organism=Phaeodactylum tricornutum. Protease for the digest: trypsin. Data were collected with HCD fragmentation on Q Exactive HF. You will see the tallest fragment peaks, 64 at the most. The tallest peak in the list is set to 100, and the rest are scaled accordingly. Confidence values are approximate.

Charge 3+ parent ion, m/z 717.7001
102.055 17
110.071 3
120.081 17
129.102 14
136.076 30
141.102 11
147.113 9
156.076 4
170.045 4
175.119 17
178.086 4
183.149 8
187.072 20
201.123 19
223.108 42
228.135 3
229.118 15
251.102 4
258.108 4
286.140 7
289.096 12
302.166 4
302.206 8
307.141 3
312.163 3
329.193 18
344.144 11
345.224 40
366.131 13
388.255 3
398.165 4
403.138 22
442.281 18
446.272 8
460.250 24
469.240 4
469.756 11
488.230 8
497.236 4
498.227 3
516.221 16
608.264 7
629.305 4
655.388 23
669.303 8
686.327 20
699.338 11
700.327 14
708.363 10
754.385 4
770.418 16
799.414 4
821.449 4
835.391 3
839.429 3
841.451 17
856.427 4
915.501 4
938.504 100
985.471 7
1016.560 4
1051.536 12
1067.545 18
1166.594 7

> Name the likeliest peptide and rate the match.
#1 C(cam)QNILGLGEVEPADNVLGPR (very high, 99%)

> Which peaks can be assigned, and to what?
175.119: y1, 329.193: y3, 442.281: y4, 655.388: y6, 770.418: y7, 841.451: y8, 938.504: y9, 469.756: y9 2+, 1067.545: y10, 289.096: b2, 403.138: b3, 516.221: b4, 629.305: b5, 686.327: b6, 799.414: b7, 856.427: b8, 985.471: b9, 312.163: y3-NH3, 669.303: b6-NH3, 488.230: a4, 187.072: int GE, 201.123: int EV-CO, 228.135: int NI, 229.118: int EV, 286.140: int GEV, 398.165: int PADN, 497.236: int PADNV, 102.055: imm(E)

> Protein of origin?
fructose-bisphosphate aldolase (FbaC2, Q84X64), residues 414 to 433.

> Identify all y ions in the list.
y1, y3, y4, y6, y7, y8, y9 and y10.